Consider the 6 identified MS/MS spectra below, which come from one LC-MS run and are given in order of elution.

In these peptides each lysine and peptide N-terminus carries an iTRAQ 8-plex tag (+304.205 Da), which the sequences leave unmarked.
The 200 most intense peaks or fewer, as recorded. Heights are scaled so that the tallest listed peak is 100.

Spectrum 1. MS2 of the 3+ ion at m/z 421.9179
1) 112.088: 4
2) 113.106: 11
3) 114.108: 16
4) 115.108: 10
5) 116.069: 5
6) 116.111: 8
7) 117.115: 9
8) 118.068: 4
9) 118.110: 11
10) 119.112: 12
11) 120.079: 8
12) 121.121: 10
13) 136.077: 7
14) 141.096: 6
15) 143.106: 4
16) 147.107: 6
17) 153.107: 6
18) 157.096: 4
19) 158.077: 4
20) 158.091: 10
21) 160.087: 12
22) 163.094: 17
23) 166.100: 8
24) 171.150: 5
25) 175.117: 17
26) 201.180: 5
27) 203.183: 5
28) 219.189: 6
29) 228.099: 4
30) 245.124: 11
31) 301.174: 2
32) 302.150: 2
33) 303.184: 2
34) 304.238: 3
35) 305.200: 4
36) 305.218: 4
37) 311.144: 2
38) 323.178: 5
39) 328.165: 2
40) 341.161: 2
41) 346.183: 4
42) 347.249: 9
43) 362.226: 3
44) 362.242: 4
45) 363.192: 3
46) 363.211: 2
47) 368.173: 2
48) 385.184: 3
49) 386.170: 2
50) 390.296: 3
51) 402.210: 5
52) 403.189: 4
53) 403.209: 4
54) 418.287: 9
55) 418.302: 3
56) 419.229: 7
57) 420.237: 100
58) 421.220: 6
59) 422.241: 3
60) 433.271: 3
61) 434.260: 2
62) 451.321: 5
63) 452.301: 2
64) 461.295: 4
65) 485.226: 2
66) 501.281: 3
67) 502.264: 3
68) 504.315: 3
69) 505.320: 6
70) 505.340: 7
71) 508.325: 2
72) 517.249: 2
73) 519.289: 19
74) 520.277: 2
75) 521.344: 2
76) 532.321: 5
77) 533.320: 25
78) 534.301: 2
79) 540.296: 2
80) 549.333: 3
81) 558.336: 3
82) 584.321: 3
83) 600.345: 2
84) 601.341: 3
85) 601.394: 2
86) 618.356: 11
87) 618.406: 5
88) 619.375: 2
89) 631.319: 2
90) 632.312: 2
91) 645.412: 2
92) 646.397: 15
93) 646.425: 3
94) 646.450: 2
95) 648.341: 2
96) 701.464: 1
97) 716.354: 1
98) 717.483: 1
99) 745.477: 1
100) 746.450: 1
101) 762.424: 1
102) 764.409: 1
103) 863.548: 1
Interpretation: DILVVGTSR - 0.90
PTMs: only the fixed ones
Explained peaks:
113.106  reporter
114.108  reporter
115.108  reporter
116.111  reporter
117.115  reporter
118.110  reporter
119.112  reporter
121.121  reporter
157.096  int. VG
158.091  y1-17
175.117  y1
245.124  y2-17
301.174  y6-17^2
363.192  y3
402.210  y4-18
403.189  y4-17
420.237  b1
501.281  y5-18
502.264  y5-17
505.320  a2
519.289  y5
533.320  b2
600.345  y6-18
601.341  y6-17
618.356  y6
618.406  a3
646.397  b3
745.477  b4

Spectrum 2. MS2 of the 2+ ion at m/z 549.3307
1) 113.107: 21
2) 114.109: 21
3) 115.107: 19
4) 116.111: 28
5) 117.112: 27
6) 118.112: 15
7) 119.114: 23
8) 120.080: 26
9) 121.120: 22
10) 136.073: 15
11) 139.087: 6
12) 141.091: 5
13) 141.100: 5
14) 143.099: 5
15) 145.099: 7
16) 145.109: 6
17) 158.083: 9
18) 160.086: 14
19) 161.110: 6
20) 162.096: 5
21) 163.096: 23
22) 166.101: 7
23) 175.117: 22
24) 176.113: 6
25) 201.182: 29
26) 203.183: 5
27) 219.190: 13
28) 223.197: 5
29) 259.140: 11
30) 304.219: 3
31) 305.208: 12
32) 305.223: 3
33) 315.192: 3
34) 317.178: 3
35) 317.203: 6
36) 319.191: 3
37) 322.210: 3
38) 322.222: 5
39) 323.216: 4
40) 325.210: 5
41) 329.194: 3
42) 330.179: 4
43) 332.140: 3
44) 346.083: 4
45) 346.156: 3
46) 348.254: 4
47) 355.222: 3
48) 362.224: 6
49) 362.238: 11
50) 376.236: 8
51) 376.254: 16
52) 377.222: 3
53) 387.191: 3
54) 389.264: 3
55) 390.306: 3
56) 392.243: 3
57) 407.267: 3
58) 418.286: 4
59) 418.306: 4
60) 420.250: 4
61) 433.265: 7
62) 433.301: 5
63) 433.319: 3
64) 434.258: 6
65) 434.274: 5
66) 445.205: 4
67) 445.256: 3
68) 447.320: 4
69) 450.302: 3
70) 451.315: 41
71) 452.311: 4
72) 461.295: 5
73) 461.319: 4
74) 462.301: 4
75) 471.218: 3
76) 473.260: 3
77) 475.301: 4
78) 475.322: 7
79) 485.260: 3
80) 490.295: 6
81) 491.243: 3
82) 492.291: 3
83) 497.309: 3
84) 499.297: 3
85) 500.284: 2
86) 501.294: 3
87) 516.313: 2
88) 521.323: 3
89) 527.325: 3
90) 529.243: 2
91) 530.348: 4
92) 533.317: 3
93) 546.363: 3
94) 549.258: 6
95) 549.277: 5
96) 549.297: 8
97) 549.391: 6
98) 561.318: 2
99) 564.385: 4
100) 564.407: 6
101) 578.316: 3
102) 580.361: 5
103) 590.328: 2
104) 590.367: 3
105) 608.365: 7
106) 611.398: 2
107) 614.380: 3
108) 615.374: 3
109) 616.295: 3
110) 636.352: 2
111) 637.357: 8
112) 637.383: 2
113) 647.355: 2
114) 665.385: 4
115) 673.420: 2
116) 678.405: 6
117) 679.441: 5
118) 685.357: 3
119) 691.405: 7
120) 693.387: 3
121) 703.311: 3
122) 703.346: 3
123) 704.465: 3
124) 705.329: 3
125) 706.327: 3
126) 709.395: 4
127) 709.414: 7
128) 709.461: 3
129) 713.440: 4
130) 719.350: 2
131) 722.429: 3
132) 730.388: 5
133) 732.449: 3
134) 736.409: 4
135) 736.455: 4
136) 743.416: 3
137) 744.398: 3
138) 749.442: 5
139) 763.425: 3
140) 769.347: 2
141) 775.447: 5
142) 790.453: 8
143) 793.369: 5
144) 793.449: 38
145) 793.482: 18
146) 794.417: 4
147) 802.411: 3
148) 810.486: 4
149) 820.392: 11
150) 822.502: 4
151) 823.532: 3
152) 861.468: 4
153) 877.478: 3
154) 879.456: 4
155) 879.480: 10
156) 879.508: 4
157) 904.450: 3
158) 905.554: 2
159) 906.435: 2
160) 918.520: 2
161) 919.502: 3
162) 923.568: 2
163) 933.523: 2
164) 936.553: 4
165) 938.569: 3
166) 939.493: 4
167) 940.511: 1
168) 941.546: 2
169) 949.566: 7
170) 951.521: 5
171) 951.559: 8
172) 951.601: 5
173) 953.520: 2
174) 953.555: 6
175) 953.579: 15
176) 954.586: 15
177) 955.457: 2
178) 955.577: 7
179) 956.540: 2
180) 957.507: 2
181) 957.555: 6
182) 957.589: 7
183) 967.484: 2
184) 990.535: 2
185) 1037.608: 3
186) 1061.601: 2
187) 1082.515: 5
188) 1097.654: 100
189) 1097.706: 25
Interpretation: GVFTLTR - 0.90
PTMs: only the fixed ones
Explained peaks:
113.107  reporter
114.109  reporter
115.107  reporter
116.111  reporter
117.112  reporter
118.112  reporter
119.114  reporter
121.120  reporter
175.117  y1
259.140  y2-17
305.208  tag ion
362.238  b1
433.301  a2
461.295  b2
473.260  y4-17
490.295  y4
580.361  a3
608.365  b3
637.357  y5
691.405  b4-18
709.414  b4
822.502  b5
1097.654  precursor

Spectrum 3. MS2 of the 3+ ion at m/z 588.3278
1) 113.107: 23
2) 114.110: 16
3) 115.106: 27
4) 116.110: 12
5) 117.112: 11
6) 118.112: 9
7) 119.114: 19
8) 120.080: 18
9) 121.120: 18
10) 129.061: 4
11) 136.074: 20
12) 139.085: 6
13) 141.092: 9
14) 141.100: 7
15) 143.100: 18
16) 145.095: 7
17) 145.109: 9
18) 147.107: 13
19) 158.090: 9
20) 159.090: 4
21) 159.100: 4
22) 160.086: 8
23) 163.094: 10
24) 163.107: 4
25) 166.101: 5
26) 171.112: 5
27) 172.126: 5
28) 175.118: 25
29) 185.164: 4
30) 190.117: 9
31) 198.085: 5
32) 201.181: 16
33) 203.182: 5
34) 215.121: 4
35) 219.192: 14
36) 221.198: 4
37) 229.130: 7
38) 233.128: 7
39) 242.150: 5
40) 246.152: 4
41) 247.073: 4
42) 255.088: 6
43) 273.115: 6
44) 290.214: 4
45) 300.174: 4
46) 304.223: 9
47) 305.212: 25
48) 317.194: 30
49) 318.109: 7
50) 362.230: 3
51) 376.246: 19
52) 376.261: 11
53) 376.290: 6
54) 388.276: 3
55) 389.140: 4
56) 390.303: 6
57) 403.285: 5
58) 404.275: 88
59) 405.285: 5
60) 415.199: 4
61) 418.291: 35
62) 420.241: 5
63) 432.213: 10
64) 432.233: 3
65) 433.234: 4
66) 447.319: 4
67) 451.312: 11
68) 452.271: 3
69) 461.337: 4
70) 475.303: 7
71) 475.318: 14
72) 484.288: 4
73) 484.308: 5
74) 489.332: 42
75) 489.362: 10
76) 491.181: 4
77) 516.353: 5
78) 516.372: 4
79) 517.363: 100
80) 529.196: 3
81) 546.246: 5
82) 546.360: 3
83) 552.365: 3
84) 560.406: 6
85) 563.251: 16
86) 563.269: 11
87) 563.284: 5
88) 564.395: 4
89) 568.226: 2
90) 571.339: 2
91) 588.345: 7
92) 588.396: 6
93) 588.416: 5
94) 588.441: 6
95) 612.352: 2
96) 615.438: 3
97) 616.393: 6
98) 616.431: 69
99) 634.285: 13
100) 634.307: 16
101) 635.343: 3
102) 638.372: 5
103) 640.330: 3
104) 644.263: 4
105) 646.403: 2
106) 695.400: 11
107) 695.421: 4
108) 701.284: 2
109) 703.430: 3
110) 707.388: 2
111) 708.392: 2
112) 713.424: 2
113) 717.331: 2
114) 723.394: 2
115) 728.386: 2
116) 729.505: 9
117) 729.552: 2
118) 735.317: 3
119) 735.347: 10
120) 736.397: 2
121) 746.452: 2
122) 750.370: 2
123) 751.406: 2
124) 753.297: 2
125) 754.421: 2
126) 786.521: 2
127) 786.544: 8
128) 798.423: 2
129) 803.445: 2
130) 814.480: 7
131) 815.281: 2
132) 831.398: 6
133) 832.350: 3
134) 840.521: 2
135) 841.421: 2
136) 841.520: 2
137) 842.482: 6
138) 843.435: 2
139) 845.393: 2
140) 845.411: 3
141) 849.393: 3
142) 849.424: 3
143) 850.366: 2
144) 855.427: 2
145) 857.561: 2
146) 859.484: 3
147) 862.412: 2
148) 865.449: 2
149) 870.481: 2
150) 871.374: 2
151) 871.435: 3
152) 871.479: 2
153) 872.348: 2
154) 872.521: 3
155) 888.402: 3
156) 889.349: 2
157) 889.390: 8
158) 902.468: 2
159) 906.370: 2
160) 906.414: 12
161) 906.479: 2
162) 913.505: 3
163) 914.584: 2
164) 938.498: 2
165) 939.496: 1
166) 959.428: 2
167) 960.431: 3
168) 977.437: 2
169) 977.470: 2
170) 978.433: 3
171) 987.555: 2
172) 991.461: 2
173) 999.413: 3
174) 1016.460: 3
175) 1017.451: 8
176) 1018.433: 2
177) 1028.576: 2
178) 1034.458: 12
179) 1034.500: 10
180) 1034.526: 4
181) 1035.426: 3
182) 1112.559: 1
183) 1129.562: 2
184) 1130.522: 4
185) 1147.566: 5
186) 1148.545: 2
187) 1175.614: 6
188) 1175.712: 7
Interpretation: VIVIGAGNTAMDAAR - 0.99
PTMs: only the fixed ones
Explained peaks:
113.107  reporter
114.110  reporter
115.106  reporter
116.110  reporter
117.112  reporter
118.112  reporter
119.114  reporter
121.120  reporter
158.090  y1-17
159.100  y3^2
171.112  int. IG
175.118  y1
229.130  y2-17
242.150  int. IGA
246.152  y2
247.073  int. MD
305.212  tag ion
317.194  y3
318.109  int. AMD
376.290  a1
404.275  b1
415.199  y4-17
432.213  y4
489.362  a2
517.363  b2
563.269  y5
616.431  b3
634.307  y6
717.331  y7-18
729.505  b4
735.347  y7
786.544  b5
832.350  y8-17
849.393  y8
857.561  b6
888.402  y9-18
889.390  y9-17
906.414  y9
914.584  b7
959.428  y10-18
960.431  y10-17
977.437  y10
1016.460  y11-18
1017.451  y11-17
1034.458  y11
1130.522  y12-17
1147.566  y12

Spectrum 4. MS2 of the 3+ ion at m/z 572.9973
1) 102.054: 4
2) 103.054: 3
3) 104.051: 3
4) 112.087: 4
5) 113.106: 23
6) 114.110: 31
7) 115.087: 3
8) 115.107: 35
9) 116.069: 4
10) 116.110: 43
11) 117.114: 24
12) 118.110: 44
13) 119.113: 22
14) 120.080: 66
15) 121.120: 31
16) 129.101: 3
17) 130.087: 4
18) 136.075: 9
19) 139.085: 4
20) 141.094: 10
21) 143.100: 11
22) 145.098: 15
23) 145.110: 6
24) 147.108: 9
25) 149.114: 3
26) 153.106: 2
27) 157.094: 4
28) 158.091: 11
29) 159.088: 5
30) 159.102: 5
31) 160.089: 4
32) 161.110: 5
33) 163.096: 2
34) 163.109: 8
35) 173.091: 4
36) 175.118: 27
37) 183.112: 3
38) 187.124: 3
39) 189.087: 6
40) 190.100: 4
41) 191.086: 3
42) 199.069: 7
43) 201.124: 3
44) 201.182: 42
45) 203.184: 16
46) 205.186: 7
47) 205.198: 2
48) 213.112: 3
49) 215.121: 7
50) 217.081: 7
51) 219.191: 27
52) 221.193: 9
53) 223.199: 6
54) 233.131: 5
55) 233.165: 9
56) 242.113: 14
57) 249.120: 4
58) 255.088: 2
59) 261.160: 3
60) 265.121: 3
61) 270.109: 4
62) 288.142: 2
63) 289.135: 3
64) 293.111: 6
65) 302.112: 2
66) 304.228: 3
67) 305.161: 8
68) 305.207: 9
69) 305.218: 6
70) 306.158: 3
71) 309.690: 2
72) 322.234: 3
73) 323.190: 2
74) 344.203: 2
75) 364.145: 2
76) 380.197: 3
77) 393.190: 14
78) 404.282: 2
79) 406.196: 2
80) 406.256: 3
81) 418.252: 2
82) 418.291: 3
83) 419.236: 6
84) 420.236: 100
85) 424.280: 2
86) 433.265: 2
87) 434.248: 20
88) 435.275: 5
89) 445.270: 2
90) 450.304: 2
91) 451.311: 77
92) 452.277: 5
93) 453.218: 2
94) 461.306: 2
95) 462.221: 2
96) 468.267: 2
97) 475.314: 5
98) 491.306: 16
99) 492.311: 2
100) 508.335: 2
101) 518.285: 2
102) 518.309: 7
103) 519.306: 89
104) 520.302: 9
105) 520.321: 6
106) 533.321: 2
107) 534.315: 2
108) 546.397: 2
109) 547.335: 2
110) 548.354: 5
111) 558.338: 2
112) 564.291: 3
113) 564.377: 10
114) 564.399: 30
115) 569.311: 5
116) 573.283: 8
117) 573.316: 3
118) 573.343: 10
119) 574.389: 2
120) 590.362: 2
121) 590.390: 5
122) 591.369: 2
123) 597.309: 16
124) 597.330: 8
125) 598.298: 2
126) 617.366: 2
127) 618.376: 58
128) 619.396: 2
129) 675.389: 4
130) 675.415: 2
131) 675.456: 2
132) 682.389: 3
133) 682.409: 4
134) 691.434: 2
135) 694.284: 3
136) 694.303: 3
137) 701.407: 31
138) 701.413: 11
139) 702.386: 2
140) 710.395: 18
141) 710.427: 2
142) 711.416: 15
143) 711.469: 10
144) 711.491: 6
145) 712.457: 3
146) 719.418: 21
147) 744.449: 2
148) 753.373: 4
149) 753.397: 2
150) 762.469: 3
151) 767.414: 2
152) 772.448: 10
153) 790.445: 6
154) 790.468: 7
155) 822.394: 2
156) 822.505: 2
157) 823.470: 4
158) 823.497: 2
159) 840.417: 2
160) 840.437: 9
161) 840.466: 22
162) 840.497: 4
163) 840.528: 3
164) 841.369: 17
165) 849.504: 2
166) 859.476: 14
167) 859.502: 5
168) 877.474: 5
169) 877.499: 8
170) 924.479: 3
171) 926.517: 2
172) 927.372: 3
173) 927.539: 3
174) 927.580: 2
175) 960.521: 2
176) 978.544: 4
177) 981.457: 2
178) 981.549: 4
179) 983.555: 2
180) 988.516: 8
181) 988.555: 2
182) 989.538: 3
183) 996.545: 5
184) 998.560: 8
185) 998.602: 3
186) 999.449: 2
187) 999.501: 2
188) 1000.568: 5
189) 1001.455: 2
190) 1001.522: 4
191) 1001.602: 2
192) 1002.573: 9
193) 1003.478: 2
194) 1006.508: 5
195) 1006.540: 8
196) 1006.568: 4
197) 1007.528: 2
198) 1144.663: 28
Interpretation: DVVTASEFLK - 0.90
PTMs: only the fixed ones
Explained peaks:
102.054  E immonium
113.106  reporter
114.110  reporter
115.107  reporter
116.110  reporter
117.114  reporter
118.110  reporter
119.113  reporter
121.120  reporter
145.098  int. TA-28
173.091  int. TA
183.112  int. VT-18
189.087  int. SE-28
199.069  int. SE-18
201.124  int. VT
217.081  int. SE
233.165  int. FL-28
261.160  int. FL
420.236  b1
451.311  y1
491.306  a2
492.311  a2 iso1
519.306  b2
564.399  y2
590.390  a3
618.376  b3
701.413  b4-18
711.469  y3
719.418  b4
772.448  b5-18
790.468  b5
822.505  y4-18
823.470  y4-17
840.497  y4
859.476  b6-18
877.499  b6
927.539  y5
978.544  a7
981.549  y6-17
988.516  b7-18
998.560  y6
1006.540  b7

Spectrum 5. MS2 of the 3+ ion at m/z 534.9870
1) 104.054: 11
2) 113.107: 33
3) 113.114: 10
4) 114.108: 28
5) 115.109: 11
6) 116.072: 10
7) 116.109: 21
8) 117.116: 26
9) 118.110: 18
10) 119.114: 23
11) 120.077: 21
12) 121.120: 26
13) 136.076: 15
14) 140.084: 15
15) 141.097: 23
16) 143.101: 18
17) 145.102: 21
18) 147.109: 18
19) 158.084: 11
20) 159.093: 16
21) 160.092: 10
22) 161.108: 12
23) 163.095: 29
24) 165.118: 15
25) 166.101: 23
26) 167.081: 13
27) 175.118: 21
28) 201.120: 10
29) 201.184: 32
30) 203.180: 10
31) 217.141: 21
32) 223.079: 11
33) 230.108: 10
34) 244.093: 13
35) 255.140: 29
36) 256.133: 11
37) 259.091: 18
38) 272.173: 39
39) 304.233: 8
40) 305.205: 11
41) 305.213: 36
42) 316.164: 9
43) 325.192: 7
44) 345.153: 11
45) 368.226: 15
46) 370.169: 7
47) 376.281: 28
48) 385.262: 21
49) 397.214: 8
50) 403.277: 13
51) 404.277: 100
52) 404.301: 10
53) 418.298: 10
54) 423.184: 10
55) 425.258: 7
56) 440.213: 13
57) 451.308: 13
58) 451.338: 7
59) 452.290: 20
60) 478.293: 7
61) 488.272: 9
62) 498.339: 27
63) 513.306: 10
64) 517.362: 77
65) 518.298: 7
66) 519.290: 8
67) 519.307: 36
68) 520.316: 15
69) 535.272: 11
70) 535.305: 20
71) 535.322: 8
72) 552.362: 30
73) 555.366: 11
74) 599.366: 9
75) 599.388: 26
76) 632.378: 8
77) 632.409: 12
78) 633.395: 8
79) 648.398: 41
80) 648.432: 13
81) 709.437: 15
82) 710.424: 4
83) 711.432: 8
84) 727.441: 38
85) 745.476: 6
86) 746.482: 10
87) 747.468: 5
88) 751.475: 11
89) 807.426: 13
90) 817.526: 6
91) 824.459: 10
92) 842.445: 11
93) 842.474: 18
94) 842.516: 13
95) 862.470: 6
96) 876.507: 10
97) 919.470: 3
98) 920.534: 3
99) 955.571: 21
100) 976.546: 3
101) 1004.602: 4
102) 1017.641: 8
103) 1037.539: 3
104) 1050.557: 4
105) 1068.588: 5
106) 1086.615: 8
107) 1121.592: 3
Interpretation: VIMIDQTLLPR - 0.99
PTMs: only the fixed ones
Explained peaks:
104.054  M immonium
113.107  reporter
113.114  reporter
114.108  reporter
115.109  reporter
116.109  reporter
117.116  reporter
118.110  reporter
119.114  reporter
121.120  reporter
175.118  y1
255.140  y2-17
272.173  y2
305.213  tag ion
368.226  y3-17
376.281  a1
385.262  y3
404.277  b1
498.339  y4
517.362  b2
599.388  y5
648.398  b3
709.437  y6-18
710.424  y6-17
727.441  y6
824.459  y7-18
842.474  y7
876.507  b5
955.571  y8
1068.588  y9-18
1086.615  y9

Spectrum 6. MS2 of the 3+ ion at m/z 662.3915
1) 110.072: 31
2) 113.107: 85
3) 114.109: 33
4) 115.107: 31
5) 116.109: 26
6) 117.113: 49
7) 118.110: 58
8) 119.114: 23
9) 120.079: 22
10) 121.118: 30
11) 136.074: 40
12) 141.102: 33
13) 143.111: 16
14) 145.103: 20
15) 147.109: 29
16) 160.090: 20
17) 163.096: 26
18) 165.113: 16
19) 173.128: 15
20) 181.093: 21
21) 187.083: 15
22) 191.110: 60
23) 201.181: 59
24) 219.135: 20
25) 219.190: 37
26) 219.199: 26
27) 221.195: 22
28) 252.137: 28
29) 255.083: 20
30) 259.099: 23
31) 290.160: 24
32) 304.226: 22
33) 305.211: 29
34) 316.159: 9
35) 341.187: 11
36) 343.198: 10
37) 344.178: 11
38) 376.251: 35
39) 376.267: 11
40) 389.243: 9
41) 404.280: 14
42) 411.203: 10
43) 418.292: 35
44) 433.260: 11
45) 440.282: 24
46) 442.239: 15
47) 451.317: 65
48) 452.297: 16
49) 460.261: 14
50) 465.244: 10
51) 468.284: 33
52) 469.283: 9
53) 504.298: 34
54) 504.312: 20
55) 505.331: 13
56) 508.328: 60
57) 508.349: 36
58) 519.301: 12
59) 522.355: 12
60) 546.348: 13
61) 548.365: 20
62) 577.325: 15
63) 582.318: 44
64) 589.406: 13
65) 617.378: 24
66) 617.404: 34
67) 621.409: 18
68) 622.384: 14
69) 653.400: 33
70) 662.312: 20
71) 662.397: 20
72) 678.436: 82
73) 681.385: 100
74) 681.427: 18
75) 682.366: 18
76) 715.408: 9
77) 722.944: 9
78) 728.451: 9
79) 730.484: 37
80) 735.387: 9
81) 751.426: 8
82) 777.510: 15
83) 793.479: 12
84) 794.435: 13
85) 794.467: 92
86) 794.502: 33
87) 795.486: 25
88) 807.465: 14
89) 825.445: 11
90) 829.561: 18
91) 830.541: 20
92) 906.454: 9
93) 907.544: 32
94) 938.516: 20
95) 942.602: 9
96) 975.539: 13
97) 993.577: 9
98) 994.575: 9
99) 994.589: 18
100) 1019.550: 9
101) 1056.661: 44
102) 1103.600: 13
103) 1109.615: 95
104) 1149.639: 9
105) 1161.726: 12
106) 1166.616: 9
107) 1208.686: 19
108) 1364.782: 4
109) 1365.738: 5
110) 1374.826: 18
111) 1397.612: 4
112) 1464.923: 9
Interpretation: YGGVLISDVVGLGK - 0.90
PTMs: only the fixed ones
Explained peaks:
113.107  reporter
114.109  reporter
115.107  reporter
116.109  reporter
117.113  reporter
118.110  reporter
119.114  reporter
121.118  reporter
136.074  Y immonium
305.211  tag ion
440.282  a1
451.317  y1
468.284  b1
508.349  y2
582.318  b3
662.397  precursor^3
678.436  y4
681.385  b4
777.510  y5
794.467  b5
907.544  b6
994.589  b7
1109.615  b8
1208.686  b9
1364.782  b11

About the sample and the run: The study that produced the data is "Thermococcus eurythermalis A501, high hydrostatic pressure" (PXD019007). Taxon: Thermococcus eurythermalis. Quantitative proteomics of the hyperthermophilic, piezophilic archaeon Thermococcus eurythermalis A501 under extreme stresses, here high hydrostatic pressure. Cells grown at 40 MPa (at 85°C and 95°C) were compared with the optimal condition (85°C, pH 7, 2.3% NaCl, 10 MPa), using quadruplicate cultures and 8-plex iTRAQ labelling. Sample details: strain: A501; material: cells; medium: Thermococcales rich medium; genome: CP008887-CP008888. Digest: trypsin. MS used: TripleTOF 5600.